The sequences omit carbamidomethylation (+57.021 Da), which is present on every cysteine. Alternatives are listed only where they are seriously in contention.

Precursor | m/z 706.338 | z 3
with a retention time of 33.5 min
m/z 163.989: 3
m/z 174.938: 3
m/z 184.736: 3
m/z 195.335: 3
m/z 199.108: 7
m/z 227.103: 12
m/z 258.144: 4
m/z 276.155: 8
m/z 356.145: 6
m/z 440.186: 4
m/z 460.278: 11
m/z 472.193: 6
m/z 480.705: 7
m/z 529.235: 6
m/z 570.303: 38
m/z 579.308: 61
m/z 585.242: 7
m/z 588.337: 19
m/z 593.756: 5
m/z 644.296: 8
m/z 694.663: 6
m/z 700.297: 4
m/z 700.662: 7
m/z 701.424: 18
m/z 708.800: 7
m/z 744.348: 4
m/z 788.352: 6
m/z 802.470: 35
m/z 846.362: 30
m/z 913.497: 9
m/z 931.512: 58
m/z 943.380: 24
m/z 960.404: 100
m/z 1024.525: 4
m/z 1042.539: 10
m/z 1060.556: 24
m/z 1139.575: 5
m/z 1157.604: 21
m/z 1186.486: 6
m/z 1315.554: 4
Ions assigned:
276.155 → y2
460.278 → y4
588.337 → y5
701.424 → y6
802.470 → y7
931.512 → y8
1060.556 → y9
1157.604 → y10
579.308 → y10^2
644.296 → b6
846.362 → b8
960.404 → b9
480.705 → b9^2
529.235 → b10^2
593.756 → b11^2
1315.554 → b12
708.800 → b13^2
258.144 → y2-H2O
913.497 → y8-H2O
1042.539 → y9-H2O
570.303 → y10-H2O^2
943.380 → b9-NH3
472.193 → b9-NH3^2
585.242 → b11-NH3^2
700.662 → precursor-NH3^3
199.108 → internal-PE-CO
227.103 → internal-PE
356.145 → internal-PEE
First choice: GDN[Deamidated]RVTSDNPEETLQALEK
Conf.: high, 90%
Formula: C86H141N25O37
Monoisotopic mass: 2115.9920 Da
Protein: Chaperone protein ClpB (clpB, A0A0D8FVV8)
Position in protein: 133-151
Species: Ferrimicrobium acidiphilum
Precursor neutral mass: 2115.992 Da
Order not shown by the fragments: G1-T6, S7-D8, A16-L17, E18-K19

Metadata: The origin of the sample is Ferrimicrobium acidiphilum DSM 19497. Sample details: strain: DSM 19497; material: cells. Proteolysis was carried out with trypsin. Spectra were acquired by HCD fragmentation; the instrument was Orbitrap Fusion.